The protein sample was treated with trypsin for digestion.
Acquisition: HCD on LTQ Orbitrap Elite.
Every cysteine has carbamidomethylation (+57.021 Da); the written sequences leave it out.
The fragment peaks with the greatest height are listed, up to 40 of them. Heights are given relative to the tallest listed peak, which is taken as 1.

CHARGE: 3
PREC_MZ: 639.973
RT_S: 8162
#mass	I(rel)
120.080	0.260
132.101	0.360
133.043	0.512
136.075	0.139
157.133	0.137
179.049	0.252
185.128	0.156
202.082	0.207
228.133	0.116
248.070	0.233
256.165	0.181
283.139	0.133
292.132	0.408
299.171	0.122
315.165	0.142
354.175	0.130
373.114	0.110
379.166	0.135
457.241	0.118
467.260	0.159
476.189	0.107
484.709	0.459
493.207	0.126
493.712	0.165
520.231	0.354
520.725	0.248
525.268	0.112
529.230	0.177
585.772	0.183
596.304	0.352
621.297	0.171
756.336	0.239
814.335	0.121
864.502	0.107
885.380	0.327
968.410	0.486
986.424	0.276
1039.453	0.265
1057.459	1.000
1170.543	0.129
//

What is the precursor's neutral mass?
1916.897 Da. Working: subtract the proton mass 1.00728 from the m/z, then multiply by 3.

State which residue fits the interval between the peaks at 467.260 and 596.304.
Here the gap is 129.044, a match for glutamate (E) with its residue mass of 129.043.

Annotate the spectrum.
y1 (132.10); immonium C(cam) (133.04); AI-CO internal (157.13); AI internal (185.13); NS internal (202.08); LN internal (228.13); SC internal (248.07); AIA internal (256.17); PGQ internal (283.14); y2 (292.13); GQL internal (299.17); LNS internal (315.17); b4 (354.18); y3 (379.17); b5 (467.26); y4 (493.21); PGQLE internal (525.27); b6 (596.30); b7 (756.34); b8 (885.38); b9-H2O (968.41); b9 (986.42); b10-H2O (1039.45); b10 (1057.46); b11 (1170.54)

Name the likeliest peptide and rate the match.
APGQLECETAIAALNSCL
Conf.: 99%
Could also be: n/a

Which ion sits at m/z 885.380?
mz=885.380; ion=b8; description=the first 8 residues (APGQLECE), charge 1+